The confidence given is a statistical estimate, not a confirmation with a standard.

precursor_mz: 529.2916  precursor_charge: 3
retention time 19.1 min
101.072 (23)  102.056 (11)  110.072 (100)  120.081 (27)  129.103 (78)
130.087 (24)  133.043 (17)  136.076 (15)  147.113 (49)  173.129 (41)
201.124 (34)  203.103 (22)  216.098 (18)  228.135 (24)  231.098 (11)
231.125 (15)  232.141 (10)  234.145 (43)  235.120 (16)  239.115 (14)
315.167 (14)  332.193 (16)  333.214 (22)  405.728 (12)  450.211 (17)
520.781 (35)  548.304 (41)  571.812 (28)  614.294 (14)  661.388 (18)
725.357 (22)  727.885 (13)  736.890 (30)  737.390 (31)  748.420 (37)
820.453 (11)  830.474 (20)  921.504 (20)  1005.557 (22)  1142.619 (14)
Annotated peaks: 101.072 is imm(Q), 110.072 is imm(H), 129.103 is y1-H2O, 130.087 is y1-NH3, 147.113 is y1, 173.129 is a2, 201.124 is b2, 216.098 is int SQ, 228.135 is int QV, 234.145 is y2, 315.167 is int SQV, 333.214 is y3, 548.304 is y5, 571.812 is y11++, 661.388 is y6, 725.357 is b7, 727.885 is y14-H2O++, 736.890 is y14++, 737.390 is y14++ isotope, 748.420 is y7, 1005.557 is y10, 1142.619 is y11
Proposed sequence: LSDKHGSLSLSQVSK
Estimated probability: 99%
Could also be: -
Modifications: none; Elemental formula: C67H116N20O24; Precursor error: +3.7 ppm; Matched intensity: 70%; Bond coverage: 11 of 14; Order not fixed by the main ion series: D3-K4, G6-S7, S11-Q12

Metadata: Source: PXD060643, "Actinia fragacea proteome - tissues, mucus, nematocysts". The sample was obtained from Actinia fragacea. Experimental condition: extract: SDT buffer protein extract, trypsin digest. Digest: trypsin. The spectra come from Q Exactive HF, and fragmentation was by HCD.